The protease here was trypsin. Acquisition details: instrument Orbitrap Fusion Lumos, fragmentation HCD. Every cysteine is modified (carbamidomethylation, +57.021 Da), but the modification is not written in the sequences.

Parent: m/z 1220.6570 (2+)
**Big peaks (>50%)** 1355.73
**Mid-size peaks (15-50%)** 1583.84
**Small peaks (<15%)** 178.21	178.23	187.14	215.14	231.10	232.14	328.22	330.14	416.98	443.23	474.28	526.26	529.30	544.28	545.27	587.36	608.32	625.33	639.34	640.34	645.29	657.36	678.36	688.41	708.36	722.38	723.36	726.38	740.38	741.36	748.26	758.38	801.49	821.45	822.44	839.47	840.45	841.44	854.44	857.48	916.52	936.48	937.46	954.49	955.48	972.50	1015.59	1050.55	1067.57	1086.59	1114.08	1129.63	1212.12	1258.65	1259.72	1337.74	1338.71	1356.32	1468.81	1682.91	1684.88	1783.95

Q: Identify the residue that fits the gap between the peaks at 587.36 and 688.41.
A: Observed difference: 101.05. Matching residue: threonine (T). Residue mass: 101.05.

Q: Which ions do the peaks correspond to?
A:
187.14,a2+
215.14,b2+
232.14,y2+
328.22,b3+
443.23,LSNQ internal
474.28,y3+
529.30,b5+
587.36,y4+
639.34,b6-H2O+
640.34,b6-NH3+
657.36,b6+
678.36,y11++
688.41,y5+
801.49,y6+
839.47,b8-H2O+
840.45,b8-NH3+
857.48,b8+
916.52,y7+
954.49,b9-H2O+
955.48,b9-NH3+
972.50,b9+
1015.59,y8+
1067.57,b10-H2O+
1129.63,y9+
1338.71,y11-NH3+
1355.73,y11+
1468.81,y12+
1583.84,y13+
1682.91,y14+
1783.95,y15+

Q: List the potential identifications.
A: TILSNQTVDIPENVDITLK(gg)GR
P(correct): 99%
Lower-ranked matches: -

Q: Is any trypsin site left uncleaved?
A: There are none.

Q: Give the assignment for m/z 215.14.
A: m/z 215.14 is labelled b2+, which refers to the first 2 residues (TI), charge 1+.

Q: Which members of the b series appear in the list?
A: b2, b3, b5, b6, b8 and b9.